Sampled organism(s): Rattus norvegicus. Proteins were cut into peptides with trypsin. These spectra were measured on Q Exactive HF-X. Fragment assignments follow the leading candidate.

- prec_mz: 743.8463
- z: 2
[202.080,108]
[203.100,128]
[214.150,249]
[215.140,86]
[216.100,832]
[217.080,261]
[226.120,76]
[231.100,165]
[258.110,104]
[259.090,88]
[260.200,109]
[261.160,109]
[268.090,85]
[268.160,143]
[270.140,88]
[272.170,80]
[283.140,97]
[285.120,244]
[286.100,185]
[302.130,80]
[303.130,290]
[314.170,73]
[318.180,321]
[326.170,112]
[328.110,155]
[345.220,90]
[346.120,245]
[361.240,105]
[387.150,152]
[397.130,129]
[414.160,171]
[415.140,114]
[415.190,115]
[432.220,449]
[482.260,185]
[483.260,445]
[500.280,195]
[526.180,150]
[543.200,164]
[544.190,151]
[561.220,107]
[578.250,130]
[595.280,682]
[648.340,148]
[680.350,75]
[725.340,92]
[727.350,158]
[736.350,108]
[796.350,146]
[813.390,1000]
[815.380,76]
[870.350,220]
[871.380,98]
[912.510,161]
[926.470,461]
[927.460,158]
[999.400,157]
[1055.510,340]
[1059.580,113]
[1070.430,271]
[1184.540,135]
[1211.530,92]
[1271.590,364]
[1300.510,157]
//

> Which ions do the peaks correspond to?
216.100 b2+; 217.080 internal SE; 259.090 internal EE; 261.160 y2+; 285.120 b3-H2O+; 286.100 b3-NH3+; 303.130 b3+; 314.170 internal EIA; 318.180 y3+; 414.160 b4-H2O+; 415.140 b4-NH3+; 415.190 y4-NH3+; 432.220 y4+; 543.200 b5-H2O+; 544.190 b5-NH3+; 561.220 b5+; 578.250 y5-NH3+; 595.280 y5+; 796.350 y7-NH3+; 813.390 y7+; 926.470 y8+; 1055.510 y9+; 1184.540 y10+; 1271.590 y11+

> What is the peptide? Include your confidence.
TNSEEIAFYNGNK
Confidence in the match: 99%